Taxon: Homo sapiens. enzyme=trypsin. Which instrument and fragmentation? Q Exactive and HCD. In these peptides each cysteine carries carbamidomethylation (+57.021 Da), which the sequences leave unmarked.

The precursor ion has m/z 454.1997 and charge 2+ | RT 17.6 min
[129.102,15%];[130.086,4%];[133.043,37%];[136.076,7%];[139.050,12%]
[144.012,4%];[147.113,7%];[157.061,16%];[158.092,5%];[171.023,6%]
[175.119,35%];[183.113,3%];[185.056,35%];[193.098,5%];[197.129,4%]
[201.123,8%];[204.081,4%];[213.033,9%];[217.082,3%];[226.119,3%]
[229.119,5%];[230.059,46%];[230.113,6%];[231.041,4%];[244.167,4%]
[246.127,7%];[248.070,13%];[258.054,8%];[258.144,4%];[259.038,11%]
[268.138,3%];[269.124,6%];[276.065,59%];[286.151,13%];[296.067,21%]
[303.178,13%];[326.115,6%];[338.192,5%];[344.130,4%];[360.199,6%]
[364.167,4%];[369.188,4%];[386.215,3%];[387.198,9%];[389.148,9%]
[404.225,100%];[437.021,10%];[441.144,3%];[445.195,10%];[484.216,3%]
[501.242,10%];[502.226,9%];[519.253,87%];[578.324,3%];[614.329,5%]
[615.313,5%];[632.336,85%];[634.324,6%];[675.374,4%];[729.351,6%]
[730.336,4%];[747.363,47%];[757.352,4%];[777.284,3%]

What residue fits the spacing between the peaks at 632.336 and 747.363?
The two peaks differ by 115.027; this matches aspartate (D), residue mass 115.027.

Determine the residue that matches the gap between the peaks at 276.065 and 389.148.
The gap comes to 113.083. The residue that fits is leucine or isoleucine (L/I), residue mass 113.084.

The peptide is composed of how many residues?
Number of residues: 7.

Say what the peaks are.
mz,ion
175.119,y1 +R
303.178,y2 +Q
404.225,y3 +T
519.253,y4 +D
632.336,y5 +L
747.363,y6 +D
276.065,b2 +CD
389.148,b3 +L
158.092,y1-NH3
286.151,y2-NH3
386.215,y3-H2O
387.198,y3-NH3
501.242,y4-H2O
502.226,y4-NH3
614.329,y5-H2O
615.313,y5-NH3
729.351,y6-H2O
730.336,y6-NH3
258.054,b2-H2O
133.043,a1
248.070,a2
445.195,precursor-H2O 2+
201.123,internal DL-CO
217.082,internal DT
229.119,internal DL
230.113,internal TQ

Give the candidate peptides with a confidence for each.
CDLDTQR
Reliability: 0.99

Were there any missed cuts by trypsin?
No site was missed.

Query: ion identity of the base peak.
m/z 404.225 represents y3, namely the last 3 residues (TQR), charge 1+.

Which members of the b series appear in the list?
b2 and b3.